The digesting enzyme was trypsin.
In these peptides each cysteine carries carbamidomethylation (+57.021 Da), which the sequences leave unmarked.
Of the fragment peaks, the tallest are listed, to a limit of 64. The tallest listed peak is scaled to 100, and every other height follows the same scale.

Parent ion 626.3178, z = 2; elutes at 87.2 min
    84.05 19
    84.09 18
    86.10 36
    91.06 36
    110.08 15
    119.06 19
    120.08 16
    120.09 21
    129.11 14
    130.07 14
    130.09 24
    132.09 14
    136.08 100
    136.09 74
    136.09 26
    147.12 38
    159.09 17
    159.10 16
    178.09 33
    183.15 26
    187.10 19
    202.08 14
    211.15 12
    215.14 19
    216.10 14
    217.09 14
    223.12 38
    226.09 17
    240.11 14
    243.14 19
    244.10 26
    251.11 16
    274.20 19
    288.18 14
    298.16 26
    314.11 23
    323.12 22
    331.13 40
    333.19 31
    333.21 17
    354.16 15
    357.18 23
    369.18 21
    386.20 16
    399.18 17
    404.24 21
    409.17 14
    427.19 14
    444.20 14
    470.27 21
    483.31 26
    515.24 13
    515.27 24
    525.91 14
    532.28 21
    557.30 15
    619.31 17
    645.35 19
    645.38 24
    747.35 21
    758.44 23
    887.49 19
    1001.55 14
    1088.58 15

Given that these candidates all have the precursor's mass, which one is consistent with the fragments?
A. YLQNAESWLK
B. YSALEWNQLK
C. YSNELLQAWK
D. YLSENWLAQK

(C)

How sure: 99%
Fragment matches: y1 +K at 147.12, y2 +W at 333.19, y3 +A at 404.24, y4 +Q at 532.28, y5 +L at 645.38, y6 +L at 758.44, y7 +E at 887.49, y8 +N at 1001.55, y9 +S at 1088.58, b2 +YS at 251.11, y1-NH3 at 130.09, y4-NH3 at 515.27, a2 at 223.12, int. SNE at 331.13, int. NEL at 357.18, int. NELL at 470.27, immonium Y at 136.08, immonium W at 159.09